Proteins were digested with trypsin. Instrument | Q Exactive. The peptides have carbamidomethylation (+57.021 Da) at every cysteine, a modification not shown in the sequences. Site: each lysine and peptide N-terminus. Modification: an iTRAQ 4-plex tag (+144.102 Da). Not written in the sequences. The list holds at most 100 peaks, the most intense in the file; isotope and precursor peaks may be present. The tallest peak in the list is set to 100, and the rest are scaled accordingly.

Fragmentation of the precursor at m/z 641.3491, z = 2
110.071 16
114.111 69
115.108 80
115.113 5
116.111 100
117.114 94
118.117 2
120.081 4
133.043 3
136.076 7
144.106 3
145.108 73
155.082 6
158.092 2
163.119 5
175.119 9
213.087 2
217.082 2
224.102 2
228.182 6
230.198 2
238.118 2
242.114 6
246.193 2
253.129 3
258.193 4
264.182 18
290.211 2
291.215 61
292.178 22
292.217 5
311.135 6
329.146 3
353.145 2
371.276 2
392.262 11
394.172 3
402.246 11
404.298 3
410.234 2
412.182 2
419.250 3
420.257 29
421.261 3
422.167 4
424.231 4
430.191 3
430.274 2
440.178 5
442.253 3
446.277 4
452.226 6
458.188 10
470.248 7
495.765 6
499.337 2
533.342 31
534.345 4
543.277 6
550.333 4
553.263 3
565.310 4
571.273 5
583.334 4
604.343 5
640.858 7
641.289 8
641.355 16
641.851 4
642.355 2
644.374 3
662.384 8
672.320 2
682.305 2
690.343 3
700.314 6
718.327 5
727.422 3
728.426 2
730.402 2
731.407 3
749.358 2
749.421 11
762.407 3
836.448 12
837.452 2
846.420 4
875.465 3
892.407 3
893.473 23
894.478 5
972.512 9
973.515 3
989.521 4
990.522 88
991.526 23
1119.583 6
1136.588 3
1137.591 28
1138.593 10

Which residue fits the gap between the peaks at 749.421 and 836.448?
Measured gap 87.027 versus residue mass 87.032: a match to serine (S).

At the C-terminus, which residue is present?
Lysine, i.e. K.

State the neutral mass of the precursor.
Mass (neutral) 1280.684 Da, computed as (m/z − 1.00728) × 2.

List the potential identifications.
FPGSSELEK (0.99)

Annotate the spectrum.
reporter ion (116.111) | reporter ion (117.114) | y8 (990.522) | reporter ion (115.108) | intact tag (145.108) | reporter ion (114.111) | y1 (291.215) | y3 (533.342) | y2 (420.257) | y8 M+1 (991.526) | y7 (893.473) | b1 (292.178) | a1 (264.182) | precursor^2 (641.355) | y6 (836.448) | y2-H2O (402.246) | y5 (749.421) | int. PGSSE (458.188) | y8-H2O (972.512) | y4 (662.384) | int. PGS (242.114) | y8^2 (495.765) | int. PG (155.082) | y7 M+1 (894.478) | y1 M+1 (292.217) | reporter ion (115.113) | int. PGSSEL (571.273) | precursor^2 M+1 (641.851) | imm F (120.081) | y3 M+1 (534.345) | int. PGSS (329.146) | y5-H2O (731.407) | y8-H2O M+1 (973.515) | y7-H2O (875.465) | y4-H2O (644.374) | y2 M+1 (421.261) | int. SE (217.082) | b6 (749.358) | reporter ion M+1 (118.117) | precursor^2 M+2 (642.355) | int. PGS-H2O (224.102) | y6 M+1 (837.452)

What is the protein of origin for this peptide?
4930432K09Rik protein (Prr27, Q3SYJ2), residues 76 to 84.

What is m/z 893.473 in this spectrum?
At m/z 893.473 the ion is y7, which denotes the last 7 residues (GSSELEK), charge 1+.